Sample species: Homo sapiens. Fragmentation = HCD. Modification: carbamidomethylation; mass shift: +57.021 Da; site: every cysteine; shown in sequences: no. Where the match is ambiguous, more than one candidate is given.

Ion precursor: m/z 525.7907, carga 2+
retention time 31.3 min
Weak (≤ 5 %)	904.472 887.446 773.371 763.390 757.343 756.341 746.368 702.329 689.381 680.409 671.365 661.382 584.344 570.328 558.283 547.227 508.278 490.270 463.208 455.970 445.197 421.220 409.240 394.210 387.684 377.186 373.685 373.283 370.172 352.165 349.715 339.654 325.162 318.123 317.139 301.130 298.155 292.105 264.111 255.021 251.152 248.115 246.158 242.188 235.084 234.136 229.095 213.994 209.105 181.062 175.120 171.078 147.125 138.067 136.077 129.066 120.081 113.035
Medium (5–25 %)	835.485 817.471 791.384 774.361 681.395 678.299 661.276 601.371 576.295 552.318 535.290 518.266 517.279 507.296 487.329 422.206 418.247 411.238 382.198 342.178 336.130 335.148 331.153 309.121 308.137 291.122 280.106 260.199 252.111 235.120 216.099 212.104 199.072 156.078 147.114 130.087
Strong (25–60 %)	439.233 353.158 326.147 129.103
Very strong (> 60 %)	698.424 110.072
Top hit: TNHPNNLLK
Conf.: 99%
Molecular formula: C45H75N15O14
Monoisotopic mass: 1049.5618 Da
Precursor error: +4.8 ppm
Intensity explained: 72%
Bond coverage: 7 of 8
Protein: Zinc finger and BTB domain-containing protein 39 (ZBTB39, O15060)
Position in protein: 10-18
Organism: Homo sapiens
Ions assigned: {"immonium H": 110.07, "y1-H2O+": 129.10, "y1-NH3+": 130.09, "y1+": 147.11, "b2-NH3+": 199.07, "PN internal": 212.10, "b2+": 216.10, "NN internal": 229.10, "HP internal": 235.12, "y2-H2O+": 242.19, "NH internal": 252.11, "y2+": 260.20, "a3+": 325.16, "PNN internal": 326.15, "b3-H2O+": 335.15, "b3-NH3+": 336.13, "b6++": 339.65, "NNL internal": 342.18, "y6++": 349.72, "b3+": 353.16, "y3+": 373.28, "b7-NH3++": 387.68, "y7++": 418.25, "PNNL internal": 439.23, "NHPN internal": 463.21, "y4+": 487.33, "p-NH3++": 517.28, "b5-NH3+": 547.23, "PNNLL internal": 552.32, "y5-NH3+": 584.34, "y5+": 601.37, "b6-NH3+": 661.28, "b6+": 678.30, "y6-NH3+": 681.40, "y6+": 698.42, "a7+": 763.39, "b7-H2O+": 773.37, "b7-NH3+": 774.36, "b7+": 791.38, "y7+": 835.49, "b8-NH3+": 887.45, "b8+": 904.47}